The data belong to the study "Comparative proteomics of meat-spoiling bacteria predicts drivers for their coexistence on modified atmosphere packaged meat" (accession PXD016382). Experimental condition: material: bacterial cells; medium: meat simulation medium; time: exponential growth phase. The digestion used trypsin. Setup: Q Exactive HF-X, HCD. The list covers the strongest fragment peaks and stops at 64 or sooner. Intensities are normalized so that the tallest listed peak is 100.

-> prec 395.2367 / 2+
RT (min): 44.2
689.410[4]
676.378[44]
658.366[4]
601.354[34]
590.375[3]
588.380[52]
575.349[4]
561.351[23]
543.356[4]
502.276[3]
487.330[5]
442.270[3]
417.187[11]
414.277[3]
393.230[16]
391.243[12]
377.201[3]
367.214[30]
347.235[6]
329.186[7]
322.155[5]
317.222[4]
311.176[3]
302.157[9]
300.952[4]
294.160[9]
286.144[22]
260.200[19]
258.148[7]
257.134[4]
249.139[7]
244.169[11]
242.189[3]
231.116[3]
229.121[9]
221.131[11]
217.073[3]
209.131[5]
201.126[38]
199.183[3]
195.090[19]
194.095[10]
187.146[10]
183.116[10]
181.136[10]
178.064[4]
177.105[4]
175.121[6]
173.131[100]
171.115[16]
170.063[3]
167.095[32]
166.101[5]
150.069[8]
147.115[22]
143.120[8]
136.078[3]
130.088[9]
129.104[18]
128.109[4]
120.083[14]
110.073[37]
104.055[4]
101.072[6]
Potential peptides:
1. IDGIMLK [0.99]
Modified residues: none; Chemical formula: C35H64N8O10S; Monoisotopic mass: 788.4466 Da; Intensity explained: 31%; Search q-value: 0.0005; Precursor neutral mass: 788.459 Da
Peak annotations: 104.055 -> Imm-M | 129.104 -> y(1)-H2O | 130.088 -> y(1)-NH3 | 147.115 -> y(1) | 201.126 -> a(2) | 229.121 -> b(2) | 242.189 -> y(2)-H2O | 258.148 -> a(3) | 260.200 -> y(2) | 286.144 -> b(3) | 302.157 -> internal-GIM | 391.243 -> y(3) | 417.187 -> internal-DGIM | 561.351 -> y(5) | 658.366 -> y(6)-H2O | 676.378 -> y(6)